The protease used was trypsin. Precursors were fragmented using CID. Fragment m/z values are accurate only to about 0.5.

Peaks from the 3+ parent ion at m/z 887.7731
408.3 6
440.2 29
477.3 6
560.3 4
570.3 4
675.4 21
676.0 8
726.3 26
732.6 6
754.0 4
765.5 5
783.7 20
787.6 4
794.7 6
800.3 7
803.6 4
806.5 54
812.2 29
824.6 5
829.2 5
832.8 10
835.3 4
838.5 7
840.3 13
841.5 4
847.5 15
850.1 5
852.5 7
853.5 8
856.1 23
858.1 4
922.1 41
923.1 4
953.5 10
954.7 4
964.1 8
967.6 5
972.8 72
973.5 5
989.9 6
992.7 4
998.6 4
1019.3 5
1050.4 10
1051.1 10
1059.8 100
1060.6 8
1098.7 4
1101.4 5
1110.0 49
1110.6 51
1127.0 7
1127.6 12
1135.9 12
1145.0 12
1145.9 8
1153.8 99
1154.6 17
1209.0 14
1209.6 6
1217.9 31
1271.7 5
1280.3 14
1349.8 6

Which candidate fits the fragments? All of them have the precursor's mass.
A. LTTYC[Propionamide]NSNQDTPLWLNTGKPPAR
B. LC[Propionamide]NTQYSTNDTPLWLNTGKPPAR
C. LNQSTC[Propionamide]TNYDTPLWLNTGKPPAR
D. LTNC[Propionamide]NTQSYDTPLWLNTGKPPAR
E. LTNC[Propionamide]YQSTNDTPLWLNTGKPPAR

LNQSTC[Propionamide]TNYDTPLWLNTGKPPAR, listed as C. Ion types: b and y; matched: 11 for A, 11 for B, 16 for C, 11 for D and 12 for E.

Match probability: 90%
Peak identities:
| m/z | ion |
|---|---|
| 440.2 | y4 |
| 477.3 | y9++ |
| 570.3 | y10++ |
| 675.4 | y12++ |
| 726.3 | y7 |
| 783.7 | y14++ |
| 812.2 | y21+++ |
| 840.3 | y8 |
| 841.5 | y8 isotope |
| 856.1 | y15-H2O++ |
| 922.1 | y16++ |
| 953.5 | y9 |
| 954.7 | y9 isotope |
| 972.8 | y17++ |
| 1059.8 | y18++ |
| 1110.0 | y19++ |
| 1145.0 | y20-NH3++ or y20-H2O++ |
| 1153.8 | y20++ |
| 1217.9 | y21++ |
| 1349.8 | y12 |